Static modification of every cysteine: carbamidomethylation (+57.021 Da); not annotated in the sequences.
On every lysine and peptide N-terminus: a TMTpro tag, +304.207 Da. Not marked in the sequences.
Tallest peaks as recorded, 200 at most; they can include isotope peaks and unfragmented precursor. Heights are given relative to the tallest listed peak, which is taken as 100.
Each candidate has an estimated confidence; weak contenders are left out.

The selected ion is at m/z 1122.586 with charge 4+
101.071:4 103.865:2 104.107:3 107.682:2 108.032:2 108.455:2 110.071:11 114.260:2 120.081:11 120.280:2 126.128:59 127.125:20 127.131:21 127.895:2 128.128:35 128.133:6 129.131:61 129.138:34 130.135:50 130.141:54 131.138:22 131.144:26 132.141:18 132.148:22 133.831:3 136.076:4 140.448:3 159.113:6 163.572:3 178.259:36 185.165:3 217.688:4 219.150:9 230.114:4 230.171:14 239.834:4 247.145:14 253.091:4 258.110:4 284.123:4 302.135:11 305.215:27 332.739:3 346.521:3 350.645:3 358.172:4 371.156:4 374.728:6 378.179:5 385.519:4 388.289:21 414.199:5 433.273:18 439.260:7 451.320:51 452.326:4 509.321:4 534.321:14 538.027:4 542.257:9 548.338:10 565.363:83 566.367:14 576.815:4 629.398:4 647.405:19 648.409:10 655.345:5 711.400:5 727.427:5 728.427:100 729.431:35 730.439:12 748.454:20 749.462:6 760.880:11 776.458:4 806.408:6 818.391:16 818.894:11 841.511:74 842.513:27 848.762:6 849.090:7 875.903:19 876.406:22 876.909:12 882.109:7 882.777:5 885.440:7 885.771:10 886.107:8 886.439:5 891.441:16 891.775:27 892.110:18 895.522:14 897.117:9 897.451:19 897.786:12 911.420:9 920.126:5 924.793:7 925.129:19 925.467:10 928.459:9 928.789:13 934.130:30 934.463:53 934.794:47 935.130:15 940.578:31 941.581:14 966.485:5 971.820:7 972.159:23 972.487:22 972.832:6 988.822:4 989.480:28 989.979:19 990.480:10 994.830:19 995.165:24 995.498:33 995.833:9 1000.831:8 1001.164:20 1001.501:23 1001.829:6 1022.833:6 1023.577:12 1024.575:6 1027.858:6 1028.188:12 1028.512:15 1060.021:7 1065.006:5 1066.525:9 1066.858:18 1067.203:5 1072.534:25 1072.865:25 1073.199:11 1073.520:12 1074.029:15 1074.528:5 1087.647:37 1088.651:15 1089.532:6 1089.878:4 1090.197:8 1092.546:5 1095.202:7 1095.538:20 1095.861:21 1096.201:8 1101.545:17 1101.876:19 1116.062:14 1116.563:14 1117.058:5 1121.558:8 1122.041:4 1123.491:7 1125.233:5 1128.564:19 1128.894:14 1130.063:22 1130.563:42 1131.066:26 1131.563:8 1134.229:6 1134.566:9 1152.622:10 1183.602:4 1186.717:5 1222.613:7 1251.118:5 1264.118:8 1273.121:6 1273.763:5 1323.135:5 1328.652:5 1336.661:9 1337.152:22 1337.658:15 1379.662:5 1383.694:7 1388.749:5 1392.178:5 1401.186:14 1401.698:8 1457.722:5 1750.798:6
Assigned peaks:
451.32 → y1 +K
565.36 → y2 +N
728.43 → y3 +Y
841.51 → y4 +L
940.58 → y5 +V
1087.65 → y6 +F
1186.72 → y7 +V
433.27 → b1 +Q
534.32 → b2 +T
647.41 → b3 +I
748.45 → b4 +T
895.52 → b5 +F
1023.58 → b6 +Q
1152.62 → b7 +E
1383.69 → b9 +CA
760.88 → b10^2 +H
818.39 → b11^2 +D
1750.80 → b12 +D
875.90 → b12^2
911.42 → b13^2 +A
989.48 → b14^2 +R
1073.52 → b16^2 +PA
1130.06 → b17^2 +L
848.76 → b20^3 +PST
1336.66 → b21^2 +Q
891.44 → b21^3
934.13 → b22^3 +Q
971.82 → b23^3 +L
1000.83 → b24^3 +S
1134.23 → b28^3
548.34 → y2-17
711.40 → y3-17
629.40 → b3-18
1065.01 → b16-17^2
1264.12 → b20-17^2
1392.18 → b22-17^2
219.15 → int VF-28
230.11 → int TQ
247.15 → int VF
253.09 → int HD
258.11 → int QE
284.12 → int SVD-18
302.14 → int SVD
358.17 → int TQQ
414.20 → int PSTQ
542.26 → int PSTQQ
655.35 → int PSTQQL
101.07 → Imm-Q
110.07 → Imm-H
120.08 → Imm-F
136.08 → Imm-Y
305.22 → tag ion
126.13 → tag reporter
127.13 → tag reporter
127.13 → tag reporter
128.13 → tag reporter
128.13 → tag reporter
129.13 → tag reporter
129.14 → tag reporter
130.14 → tag reporter
130.14 → tag reporter
131.14 → tag reporter
131.14 → tag reporter
132.14 → tag reporter
132.15 → tag reporter
452.33 → y1 M+1
566.37 → y2 M+1
648.41 → b3 M+1
729.43 → y3 M+1
730.44 → y3 M+2
749.46 → b4 M+1
818.89 → b11^2 M+1
842.51 → y4 M+1
849.09 → b20^3 M+1
876.41 → b12^2 M+1
876.91 → b12^2 M+2
891.78 → b21^3 M+1
892.11 → b21^3 M+2
934.46 → b22^3 M+1
934.79 → b22^3 M+2
935.13 → b22^3 M+3
941.58 → y5 M+1
972.16 → b23^3 M+1
972.49 → b23^3 M+2
989.98 → b14^2 M+1
990.48 → b14^2 M+2
1001.16 → b24^3 M+1
1001.50 → b24^3 M+2
1001.83 → b24^3 M+3
1024.58 → b6 M+1
1074.03 → b16^2 M+1
1074.53 → b16^2 M+2
1088.65 → y6 M+1
1130.56 → b17^2 M+1
1131.07 → b17^2 M+2
1131.56 → b17^2 M+3
1134.57 → b28^3 M+1
1337.15 → b21^2 M+1
1337.66 → b21^2 M+2
Leading candidate: QTITFQECAHDDARPALPSTQQLSVDSVFVLYNK [confident, 99%]
PTMs: only the fixed ones
Intensity explained: 69%
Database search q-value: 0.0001
From protein: Nidogen-1 (Nid1, P10493)
Precursor neutral mass: 4486.315 Da
Order not shown by the fragments: C8-A9, P15-A16, P18-T20, V25-S27

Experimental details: The origin of the sample is Mus musculus. Experimental condition: material: heart. Digested with trypsin. The fragmentation method was HCD, and the measurements were made on Orbitrap Fusion Lumos.